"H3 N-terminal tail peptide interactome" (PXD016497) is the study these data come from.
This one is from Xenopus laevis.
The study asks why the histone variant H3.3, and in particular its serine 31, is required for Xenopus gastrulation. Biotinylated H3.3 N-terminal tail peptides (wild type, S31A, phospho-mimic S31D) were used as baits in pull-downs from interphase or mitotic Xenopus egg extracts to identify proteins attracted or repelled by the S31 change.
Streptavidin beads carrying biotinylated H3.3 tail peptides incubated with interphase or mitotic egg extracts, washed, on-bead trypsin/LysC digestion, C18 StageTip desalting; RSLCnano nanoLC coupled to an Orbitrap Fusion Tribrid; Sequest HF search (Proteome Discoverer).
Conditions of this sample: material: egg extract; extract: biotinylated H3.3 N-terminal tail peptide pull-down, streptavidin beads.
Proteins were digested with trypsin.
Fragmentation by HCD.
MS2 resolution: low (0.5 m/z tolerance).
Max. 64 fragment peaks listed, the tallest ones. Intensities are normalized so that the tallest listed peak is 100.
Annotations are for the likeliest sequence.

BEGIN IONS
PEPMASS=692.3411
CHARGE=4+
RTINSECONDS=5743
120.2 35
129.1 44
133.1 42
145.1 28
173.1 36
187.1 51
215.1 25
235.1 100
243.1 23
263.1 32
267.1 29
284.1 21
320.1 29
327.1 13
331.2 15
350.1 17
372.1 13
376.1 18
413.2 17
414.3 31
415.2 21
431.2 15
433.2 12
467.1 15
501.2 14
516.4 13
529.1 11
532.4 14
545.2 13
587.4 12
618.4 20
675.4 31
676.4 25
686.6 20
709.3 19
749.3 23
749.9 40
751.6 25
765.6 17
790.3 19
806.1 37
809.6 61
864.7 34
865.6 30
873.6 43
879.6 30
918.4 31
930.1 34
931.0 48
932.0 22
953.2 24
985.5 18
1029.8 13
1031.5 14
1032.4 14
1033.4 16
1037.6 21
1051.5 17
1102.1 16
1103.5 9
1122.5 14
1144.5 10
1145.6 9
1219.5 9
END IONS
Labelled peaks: y_3 431.2, y_4 532.4, y_5^2 331.2, y_6 790.3, y_7 918.4, y_8 1031.5, y_8^2 516.4, y_9 1144.5, y_13^2 809.6, y_14^2 873.6, y_15^2 930.1, y_17^2 1037.6, y_18^2 1102.1, b_2 263.1, b_3 350.1, y_1-H2O 129.1, y_3-H2O 413.2, b_4-H2O 433.2, a_2 235.1, imm. F 120.2, y_9 13C 1145.6
Interpretation: DFSTIESQLQDTQELLQEETRQK [99%]
PTMs: none
Precursor mass error: -0.1 ppm
Bonds covered: 14 of 22
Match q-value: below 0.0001
Protein match: Myosin-9 (myh9.S, A0A1L8GGP5)
Organism: Xenopus laevis
Precursor neutral mass: 2765.335 Da
Order taken from the database: D1-F2, T4-I5, S7-Q8, D11-E14, R21-K23